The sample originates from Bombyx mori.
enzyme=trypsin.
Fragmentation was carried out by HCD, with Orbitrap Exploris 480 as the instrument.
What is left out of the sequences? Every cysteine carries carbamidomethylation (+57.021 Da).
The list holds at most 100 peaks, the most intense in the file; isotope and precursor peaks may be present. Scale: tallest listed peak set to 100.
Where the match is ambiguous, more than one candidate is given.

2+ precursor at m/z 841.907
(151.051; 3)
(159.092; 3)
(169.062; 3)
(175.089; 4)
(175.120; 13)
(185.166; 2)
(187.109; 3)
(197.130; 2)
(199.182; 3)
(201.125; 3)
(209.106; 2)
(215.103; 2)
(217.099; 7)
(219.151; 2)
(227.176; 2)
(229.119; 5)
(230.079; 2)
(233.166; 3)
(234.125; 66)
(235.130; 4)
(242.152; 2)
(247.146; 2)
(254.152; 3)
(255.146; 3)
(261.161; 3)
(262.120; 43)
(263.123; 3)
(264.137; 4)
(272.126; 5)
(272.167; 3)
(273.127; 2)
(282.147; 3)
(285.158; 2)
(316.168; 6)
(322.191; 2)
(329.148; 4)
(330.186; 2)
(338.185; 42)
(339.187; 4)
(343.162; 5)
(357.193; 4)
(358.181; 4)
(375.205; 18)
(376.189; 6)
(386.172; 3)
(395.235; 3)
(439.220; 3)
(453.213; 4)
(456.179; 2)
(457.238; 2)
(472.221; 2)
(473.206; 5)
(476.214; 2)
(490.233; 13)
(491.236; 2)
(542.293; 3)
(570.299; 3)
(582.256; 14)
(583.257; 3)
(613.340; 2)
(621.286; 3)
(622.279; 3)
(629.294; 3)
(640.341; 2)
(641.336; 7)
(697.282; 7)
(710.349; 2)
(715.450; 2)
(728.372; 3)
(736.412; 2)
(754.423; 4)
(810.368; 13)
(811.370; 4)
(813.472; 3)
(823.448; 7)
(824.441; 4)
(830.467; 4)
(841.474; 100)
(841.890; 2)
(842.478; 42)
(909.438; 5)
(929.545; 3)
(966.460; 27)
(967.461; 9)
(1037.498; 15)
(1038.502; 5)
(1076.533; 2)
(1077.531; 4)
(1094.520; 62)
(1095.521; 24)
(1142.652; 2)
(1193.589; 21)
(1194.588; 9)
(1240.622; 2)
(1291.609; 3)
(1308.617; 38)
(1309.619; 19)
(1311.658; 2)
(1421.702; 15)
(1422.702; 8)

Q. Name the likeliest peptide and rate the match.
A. NFIDVGAGVIDEDYR (secure, 99%)

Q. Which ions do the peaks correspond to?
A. 175.120 = y_1, 187.109 = int. DV-CO, 201.125 = int. ID-CO, 215.103 = int. DV, 229.119 = int. ID, 233.166 = int. FI-CO, 234.125 = a_2, 235.130 = a_2 iso1, 261.161 = int. FI, 262.120 = b_2, 263.123 = b_2 iso1, 272.126 = int. DVG, 273.127 = int. DVG iso1, 285.158 = int. VGAG, 338.185 = y_2, 339.187 = y_2 iso1, 343.162 = int. DVGA, 357.193 = b_3-H2O, 358.181 = b_3-NH3, 375.205 = b_3, 376.189 = int. FID, 453.213 = y_3, 472.221 = b_4-H2O, 473.206 = b_4-NH3, 490.233 = b_4, 491.236 = b_4 iso1, 582.256 = y_4, 583.257 = y_4 iso1, 629.294 = b_6-NH3, 697.282 = y_5, 810.368 = y_6, 811.370 = y_6 iso1, 909.438 = y_7, 966.460 = y_8, 967.461 = y_8 iso1, 1037.498 = y_9, 1038.502 = y_9 iso1, 1094.520 = y_10, 1095.521 = y_10 iso1, 1193.589 = y_11, 1194.588 = y_11 iso1, 1308.617 = y_12, 1309.619 = y_12 iso1, 1421.702 = y_13, 1422.702 = y_13 iso1

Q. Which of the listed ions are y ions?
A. y1, y2, y3, y4, y5, y6, y7, y8, y9, y10, y11, y12 and y13.